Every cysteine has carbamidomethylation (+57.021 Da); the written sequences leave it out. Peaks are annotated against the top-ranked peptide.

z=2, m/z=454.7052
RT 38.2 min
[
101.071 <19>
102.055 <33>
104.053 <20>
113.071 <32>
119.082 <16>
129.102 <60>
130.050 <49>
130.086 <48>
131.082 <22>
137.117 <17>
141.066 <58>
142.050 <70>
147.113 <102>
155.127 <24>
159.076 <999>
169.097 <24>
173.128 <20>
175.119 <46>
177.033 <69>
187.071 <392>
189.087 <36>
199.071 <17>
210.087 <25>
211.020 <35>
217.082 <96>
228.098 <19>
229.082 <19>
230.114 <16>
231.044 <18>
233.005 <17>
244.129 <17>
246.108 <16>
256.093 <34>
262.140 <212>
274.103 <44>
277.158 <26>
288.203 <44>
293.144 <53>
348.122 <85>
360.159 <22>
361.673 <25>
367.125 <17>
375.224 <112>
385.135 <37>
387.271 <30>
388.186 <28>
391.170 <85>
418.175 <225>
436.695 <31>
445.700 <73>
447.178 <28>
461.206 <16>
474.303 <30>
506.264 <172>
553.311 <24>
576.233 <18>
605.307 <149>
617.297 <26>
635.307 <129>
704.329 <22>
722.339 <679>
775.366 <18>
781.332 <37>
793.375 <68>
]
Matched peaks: 147.113 = y1, 262.140 = y2, 375.224 = y3, 506.264 = y4, 635.307 = y5, 722.339 = y6, 361.673 = y6++, 793.375 = y7, 187.071 = b2, 274.103 = b3, 129.102 = y1-H2O, 130.086 = y1-NH3, 244.129 = y2-H2O, 617.297 = y5-H2O, 704.329 = y6-H2O, 775.366 = y7-H2O, 388.186 = y7-H2O++, 256.093 = b3-H2O, 385.135 = b4-H2O, 159.076 = a2, 246.108 = a3, 445.700 = precursor-H2O++, 189.087 = int(SE-CO), 199.071 = int(SE-H2O), 217.082 = int(SE), 348.122 = int(SEM), 360.159 = int(MID), 461.206 = int(SEMI), 102.055 = immonium E, 104.053 = immonium M
Top hit: N[Deamidated]ASEMIDK
Certainty: near certain
Theoretical neutral mass: 907.3957 Da
Explained intensity: 72%
Species: Homo sapiens
Measured neutral mass: 907.396 Da
Residues whose order the peaks leave open: none

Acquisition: The sample is from Homo sapiens. Experimental condition: material: cells; strain: 143B.TK- and its rho0 derivative (mixed); method: SILAC labelling, Q Exactive; silac mix: rho0 cells versus parental 143B.TK- cells. Cleavage enzyme: trypsin. The fragmentation method was HCD.